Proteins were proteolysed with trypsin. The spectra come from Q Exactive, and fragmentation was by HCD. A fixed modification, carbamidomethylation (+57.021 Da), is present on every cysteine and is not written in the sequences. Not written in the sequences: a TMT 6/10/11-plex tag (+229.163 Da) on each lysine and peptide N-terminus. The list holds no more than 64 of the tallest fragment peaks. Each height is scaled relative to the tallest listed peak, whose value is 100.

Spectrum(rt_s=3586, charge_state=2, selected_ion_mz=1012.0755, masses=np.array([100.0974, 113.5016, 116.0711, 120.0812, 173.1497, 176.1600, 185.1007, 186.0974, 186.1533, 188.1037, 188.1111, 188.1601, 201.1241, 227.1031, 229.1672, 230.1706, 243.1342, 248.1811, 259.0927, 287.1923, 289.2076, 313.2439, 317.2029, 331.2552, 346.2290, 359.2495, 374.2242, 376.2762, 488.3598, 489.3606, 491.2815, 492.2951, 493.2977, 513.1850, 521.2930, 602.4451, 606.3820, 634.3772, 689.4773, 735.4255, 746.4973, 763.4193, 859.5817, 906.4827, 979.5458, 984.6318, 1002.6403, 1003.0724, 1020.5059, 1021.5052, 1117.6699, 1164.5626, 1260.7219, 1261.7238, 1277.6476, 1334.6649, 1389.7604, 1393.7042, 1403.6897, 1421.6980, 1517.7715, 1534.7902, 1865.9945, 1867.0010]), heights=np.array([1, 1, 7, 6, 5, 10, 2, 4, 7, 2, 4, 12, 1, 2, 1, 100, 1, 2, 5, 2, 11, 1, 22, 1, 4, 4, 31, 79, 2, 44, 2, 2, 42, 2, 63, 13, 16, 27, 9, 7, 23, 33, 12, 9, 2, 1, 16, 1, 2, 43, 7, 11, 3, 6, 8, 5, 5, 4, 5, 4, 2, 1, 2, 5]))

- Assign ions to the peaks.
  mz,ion
376.28,y(1) +K
489.36,y(2) +L
602.45,y(3) +I
689.48,y(4) +S
746.50,y(5) +G
859.58,y(6) +L
1002.64,y(7) +E[+14.0157]
1117.67,y(8) +D
1260.72,y(9) +E[+14.0157]
1389.76,y(10) +E
317.20,b(1) +S
374.22,b(2) +G
521.29,b(3) +F
634.38,b(4) +I
763.42,b(5) +E
906.48,b(6) +E[+14.0157]
1021.51,b(7) +D
1164.56,b(8) +E[+14.0157]
1277.65,b(9) +L
1334.66,b(10) +G
1421.70,b(11) +S
1534.79,b(12) +I
359.25,y(1)-NH3
984.63,y(7)-H2O
1403.69,b(11)-H2O
289.21,a(1)
346.23,a(2)
493.30,a(3)
606.38,a(4)
735.43,a(5)
1393.70,a(11)
1003.07,precursor-H2O(2+)
201.12,int. SI
243.13,int. IE
259.09,int. E[+14.0157]D
120.08,imm. F
230.17,cleaved tag

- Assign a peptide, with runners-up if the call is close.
  SGFIEE[+14.0157]DE[+14.0157]LGSILK
P(correct): 90%

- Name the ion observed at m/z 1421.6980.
  m/z 1421.6980 is due to b(11), that is, the first 11 residues (SGFIEEDELGS), charge 1+.

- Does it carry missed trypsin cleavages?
  There are none.